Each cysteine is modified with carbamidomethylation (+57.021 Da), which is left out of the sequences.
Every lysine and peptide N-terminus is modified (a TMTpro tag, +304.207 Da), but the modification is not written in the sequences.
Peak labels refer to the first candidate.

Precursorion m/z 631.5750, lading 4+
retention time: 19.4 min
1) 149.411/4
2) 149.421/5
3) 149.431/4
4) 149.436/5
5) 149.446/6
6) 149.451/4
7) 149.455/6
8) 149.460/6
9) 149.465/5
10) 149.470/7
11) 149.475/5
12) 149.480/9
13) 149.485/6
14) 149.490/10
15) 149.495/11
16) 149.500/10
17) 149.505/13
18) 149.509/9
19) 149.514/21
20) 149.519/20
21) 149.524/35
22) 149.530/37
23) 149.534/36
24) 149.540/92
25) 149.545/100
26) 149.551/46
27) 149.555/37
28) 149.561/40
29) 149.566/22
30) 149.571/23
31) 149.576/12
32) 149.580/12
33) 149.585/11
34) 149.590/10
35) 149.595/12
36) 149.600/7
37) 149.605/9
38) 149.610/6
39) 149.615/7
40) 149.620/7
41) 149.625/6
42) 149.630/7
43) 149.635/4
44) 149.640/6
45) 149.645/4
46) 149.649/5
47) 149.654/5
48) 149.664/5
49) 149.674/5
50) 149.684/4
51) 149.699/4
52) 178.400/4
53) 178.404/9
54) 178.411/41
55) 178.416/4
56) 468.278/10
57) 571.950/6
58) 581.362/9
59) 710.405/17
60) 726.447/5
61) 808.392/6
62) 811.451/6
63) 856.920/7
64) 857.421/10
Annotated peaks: y3 +FQK (726.45); y11++ (808.39); y12++ +P (856.92); b1 +Y (468.28); b2 +L (581.36); b3 +E (710.41); b4 +T (811.45); y12++ isotope (857.42)
Rank 1: YLETPGDENEHAHFQK
Chance of being right: 0.90
PTMs: only the fixed ones; Mass error: +0.9 ppm; Cleavages seen: 6 of 15; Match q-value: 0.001; Protein match: Amyloid-beta precursor protein (APP, P05067); Position in protein: 378-393; Protein's organism: Homo sapiens; Observed mass: 2522.271 Da; Order not shown by the fragments: G6-H13, F14-K16

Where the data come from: The material is from Homo sapiens. Conditions of this sample: strain: HCT116; material: cell lysate; extract: soluble fraction after 48-58 °C heat gradient; multiplexed treatments: water control, O-acetyl-ADP-ribose, ADP-ribose, nicotinamide, NAD, AMP (1 mM each). Digestion: trypsin. Instrument = Orbitrap Fusion Lumos; fragmentation = HCD.